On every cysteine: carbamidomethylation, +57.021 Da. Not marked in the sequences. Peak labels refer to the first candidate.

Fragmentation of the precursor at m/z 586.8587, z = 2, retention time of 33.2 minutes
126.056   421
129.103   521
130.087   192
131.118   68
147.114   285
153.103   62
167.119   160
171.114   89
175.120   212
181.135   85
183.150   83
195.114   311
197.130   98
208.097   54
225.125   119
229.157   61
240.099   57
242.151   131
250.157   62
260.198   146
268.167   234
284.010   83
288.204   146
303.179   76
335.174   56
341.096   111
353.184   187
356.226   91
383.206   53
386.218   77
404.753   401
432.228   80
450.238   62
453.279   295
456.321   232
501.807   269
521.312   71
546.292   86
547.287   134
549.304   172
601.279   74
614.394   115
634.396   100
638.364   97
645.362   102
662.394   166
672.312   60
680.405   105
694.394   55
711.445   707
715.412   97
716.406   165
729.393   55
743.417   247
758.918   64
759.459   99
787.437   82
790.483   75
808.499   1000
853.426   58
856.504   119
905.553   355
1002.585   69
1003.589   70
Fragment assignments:
y1 +K	147.114
y2 +I	260.198
y4 +PV	456.321
y6 +SA	614.394
y7 +P	711.445
y7++	356.226
y8 +P	808.499
y8++	404.753
y9 +P	905.553
y9++	453.279
y10++ +P	501.807
b1 +(+42.01)-K	171.114
b2 +P	268.167
y1-H2O	129.103
y1-NH3	130.087
y8-H2O	790.483
b2-H2O	250.157
int PP-CO	167.119
int PP	195.114
int PV	197.130
int PPSA	353.184
int PPPSA	450.238
int PPPPSA	547.287
int PPSAPV	549.304
What it could be:
  (+42.01)-KPPPPSAPVIK, 98%
Elemental formula: C56H93N13O14
Calculated mass: 1171.6965 Da
Intensity explained: 60%
Cleavages seen: 8 of 10
Neutral mass: 1171.703 Da
Order not shown by the fragments: S6-A7, P8-V9

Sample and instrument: Sample from Homo sapiens. Peptides were generated by digestion with trypsin. Method used for fragmentation: HCD.